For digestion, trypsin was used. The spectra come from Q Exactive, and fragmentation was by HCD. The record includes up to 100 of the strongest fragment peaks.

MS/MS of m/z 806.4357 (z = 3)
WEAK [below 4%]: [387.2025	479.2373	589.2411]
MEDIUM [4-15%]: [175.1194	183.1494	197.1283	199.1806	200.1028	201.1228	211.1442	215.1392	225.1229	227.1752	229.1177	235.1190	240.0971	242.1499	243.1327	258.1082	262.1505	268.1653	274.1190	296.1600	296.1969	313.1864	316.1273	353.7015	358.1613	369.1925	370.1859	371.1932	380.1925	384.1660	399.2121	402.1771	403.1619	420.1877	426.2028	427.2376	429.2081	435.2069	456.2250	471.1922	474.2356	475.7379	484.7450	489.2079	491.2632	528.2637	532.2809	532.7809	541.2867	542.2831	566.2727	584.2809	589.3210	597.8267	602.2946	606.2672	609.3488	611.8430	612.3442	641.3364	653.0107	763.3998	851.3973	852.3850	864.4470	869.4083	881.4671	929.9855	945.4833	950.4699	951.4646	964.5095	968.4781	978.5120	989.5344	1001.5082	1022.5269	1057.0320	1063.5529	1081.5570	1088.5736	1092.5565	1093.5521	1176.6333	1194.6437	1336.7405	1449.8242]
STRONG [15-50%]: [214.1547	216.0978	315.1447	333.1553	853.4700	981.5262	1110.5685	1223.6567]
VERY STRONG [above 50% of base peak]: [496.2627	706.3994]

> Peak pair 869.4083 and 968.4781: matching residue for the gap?
Here the gap is 99.0698, a match for valine (V) with its residue mass of 99.0684.

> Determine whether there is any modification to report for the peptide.
No, none.

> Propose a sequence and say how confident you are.
QLAQNGQEVLLLEQFPLPHSR, probability 0.99

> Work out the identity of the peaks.
y6 (706.3994), y4 (496.2627), y7 (853.4700), y9 (1110.5685), y8 (981.5262), y10 (1223.6567), a2 (214.1547), int(LL) (227.1752), y11 (1336.7405), int(LE) (243.1327), b3 (313.1864), b10-H2O (1063.5529), b2 (242.1499), b9-NH3 (951.4646), b8 (869.4083), int(LL-CO) (199.1806), b9 (968.4781), b10 (1081.5570), b9-H2O (950.4699), y12 (1449.8242), b11-H2O (1176.6333), b8-NH3 (852.3850), int(AQ) (200.1028), y2 (262.1505), y7^2 (427.2376), int(PL-CO) (183.1494), y8^2 (491.2632), b8-H2O (851.3973), y8-NH3 (964.5095), int(EV-CO) (201.1228), b3-NH3 (296.1600), int(QE-H2O) (240.0971), y5 (609.3488), int(LEQ) (371.1932), int(QE) (258.1082), y6^2 (353.7015), y1 (175.1194), int(LE-CO) (215.1392), y19^2 (1088.5736), y3 (399.2121), int(PH) (235.1190), int(EV) (229.1177), y9-NH3 (1093.5521), b11 (1194.6437), b2-NH3 (225.1229), int(PL) (211.1442), y9-H2O (1092.5565), y4-NH3 (479.2373)

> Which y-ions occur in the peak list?
y1, y2, y3, y4, y5, y6, y7, y8, y9, y10, y11, y12 and y19.

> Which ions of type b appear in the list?
b2, b3, b8, b9, b10 and b11.